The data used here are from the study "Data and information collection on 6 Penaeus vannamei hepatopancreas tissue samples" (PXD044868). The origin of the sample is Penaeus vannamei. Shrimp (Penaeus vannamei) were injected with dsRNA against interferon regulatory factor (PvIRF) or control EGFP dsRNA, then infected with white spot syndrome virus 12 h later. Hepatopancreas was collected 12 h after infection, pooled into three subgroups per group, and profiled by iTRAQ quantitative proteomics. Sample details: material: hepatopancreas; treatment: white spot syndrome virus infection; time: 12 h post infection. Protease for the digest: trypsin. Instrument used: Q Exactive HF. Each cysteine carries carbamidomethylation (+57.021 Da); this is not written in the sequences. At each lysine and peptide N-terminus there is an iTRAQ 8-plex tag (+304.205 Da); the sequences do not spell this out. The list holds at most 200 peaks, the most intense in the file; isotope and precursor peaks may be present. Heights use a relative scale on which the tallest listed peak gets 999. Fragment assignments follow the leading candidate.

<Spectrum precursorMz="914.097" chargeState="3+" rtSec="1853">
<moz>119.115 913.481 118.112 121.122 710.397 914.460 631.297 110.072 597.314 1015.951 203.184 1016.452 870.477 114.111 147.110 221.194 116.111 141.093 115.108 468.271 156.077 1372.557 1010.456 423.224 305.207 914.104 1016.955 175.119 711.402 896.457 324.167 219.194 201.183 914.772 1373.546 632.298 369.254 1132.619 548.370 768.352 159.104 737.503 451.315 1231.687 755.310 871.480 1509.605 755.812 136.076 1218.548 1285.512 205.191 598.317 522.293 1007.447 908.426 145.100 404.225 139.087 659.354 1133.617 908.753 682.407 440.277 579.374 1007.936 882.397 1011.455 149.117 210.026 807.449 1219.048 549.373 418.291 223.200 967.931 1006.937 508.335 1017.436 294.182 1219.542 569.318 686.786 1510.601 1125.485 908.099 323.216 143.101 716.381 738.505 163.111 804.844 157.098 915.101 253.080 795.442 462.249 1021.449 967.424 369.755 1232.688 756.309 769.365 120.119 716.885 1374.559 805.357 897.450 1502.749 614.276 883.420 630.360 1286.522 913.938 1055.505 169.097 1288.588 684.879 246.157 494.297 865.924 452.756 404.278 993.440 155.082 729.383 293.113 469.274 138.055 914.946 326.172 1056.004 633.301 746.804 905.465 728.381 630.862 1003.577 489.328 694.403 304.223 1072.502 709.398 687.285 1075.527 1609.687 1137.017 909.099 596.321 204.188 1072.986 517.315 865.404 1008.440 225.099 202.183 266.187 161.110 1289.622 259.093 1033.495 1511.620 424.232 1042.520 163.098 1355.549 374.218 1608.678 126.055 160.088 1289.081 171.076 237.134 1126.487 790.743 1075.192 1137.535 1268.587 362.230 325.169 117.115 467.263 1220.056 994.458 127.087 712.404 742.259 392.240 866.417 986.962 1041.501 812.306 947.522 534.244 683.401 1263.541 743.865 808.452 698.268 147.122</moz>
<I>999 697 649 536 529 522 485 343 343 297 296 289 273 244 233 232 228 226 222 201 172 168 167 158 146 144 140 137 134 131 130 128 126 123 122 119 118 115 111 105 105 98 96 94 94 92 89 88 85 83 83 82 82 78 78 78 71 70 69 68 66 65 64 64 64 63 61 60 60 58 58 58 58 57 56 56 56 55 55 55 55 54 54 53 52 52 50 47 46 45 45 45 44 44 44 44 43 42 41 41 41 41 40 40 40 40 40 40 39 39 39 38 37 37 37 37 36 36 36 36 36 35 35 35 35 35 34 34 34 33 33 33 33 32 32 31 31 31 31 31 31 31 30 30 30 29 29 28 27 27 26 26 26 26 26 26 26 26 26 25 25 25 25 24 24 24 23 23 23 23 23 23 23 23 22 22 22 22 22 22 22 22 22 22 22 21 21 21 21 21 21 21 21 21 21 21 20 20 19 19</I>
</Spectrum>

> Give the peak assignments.
175.119 = y1, 246.157 = y2, 374.218 = y3, 534.244 = y4, 631.297 = y5, 768.352 = y6, 882.397 = y7, 1010.456 = y8, 1125.485 = y9, 1285.512 = y10, 1372.557 = y11, 686.786 = y11++, 1509.605 = y12, 755.310 = y12++, 1608.678 = y13, 804.844 = y13++, 967.424 = y16++, 1015.951 = y17++, 1072.502 = y18++, 1137.017 = y19++, 468.271 = b1, 597.314 = b2, 710.397 = b3, 807.449 = b4, 1003.577 = b6, 1132.619 = b7, 1231.687 = b8, 684.879 = b9++, 728.381 = b10++, 865.924 = b12++, 986.962 = b14++, 1055.505 = b15++, 614.276 = y5-NH3, 993.440 = y8-NH3, 746.804 = y12-NH3++, 1006.937 = y17-H2O++, 1007.447 = y17-NH3++, 440.277 = a1, 569.318 = a2, 682.407 = a3, 908.099 = p-H2O+++, 914.104 = p+++, 225.099 = internal HS, 237.134 = internal VH, 294.182 = internal PPV, 324.167 = internal VHS, 326.172 = internal PVE, 423.224 = internal PPVE, 522.293 = internal PPVEV, 659.354 = internal PPVEVH, 110.072 = imm H, 136.076 = imm Y, 114.111 = tag reporter, 115.108 = tag reporter, 116.111 = tag reporter, 117.115 = tag reporter, 118.112 = tag reporter, 119.115 = tag reporter, 120.119 = tag reporter, 121.122 = tag reporter, 325.169 = internal VHS isotope, 469.274 = b1 isotope, 598.317 = b2 isotope, 632.298 = y5 isotope, 633.301 = y5 2nd isotope, 687.285 = y11++ isotope, 711.402 = b3 isotope, 712.404 = b3 2nd isotope, 755.812 = y12++ isotope, 756.309 = y12++ 2nd isotope, 808.452 = b4 isotope, 908.426 = p-H2O+++ isotope, 908.753 = p-H2O+++ 2nd isotope, 967.931 = y16++ isotope, 1011.455 = y8 isotope, 1016.452 = y17++ isotope, 1016.955 = y17++ 2nd isotope, 1056.004 = b15++ isotope, 1126.487 = y9 isotope, 1133.617 = b7 isotope, 1232.688 = b8 isotope, 1286.522 = y10 isotope, 1510.601 = y12 isotope, 1609.687 = y13 isotope

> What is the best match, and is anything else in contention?
  YELPPVEVHSCDQNHPCQAR (0.99)

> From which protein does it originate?
Uncharacterized protein (C7M84_005657, A0A423TH11), residues 38 to 57.

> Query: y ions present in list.
y1, y2, y3, y4, y5, y6, y7, y8, y9, y10, y11, y12, y13, y16, y17, y18 and y19.

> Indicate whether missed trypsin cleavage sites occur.
Missed cleavages: none.

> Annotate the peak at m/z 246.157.
The signal at m/z 246.157 is annotated y2: the last 2 residues (AR), charge 1+.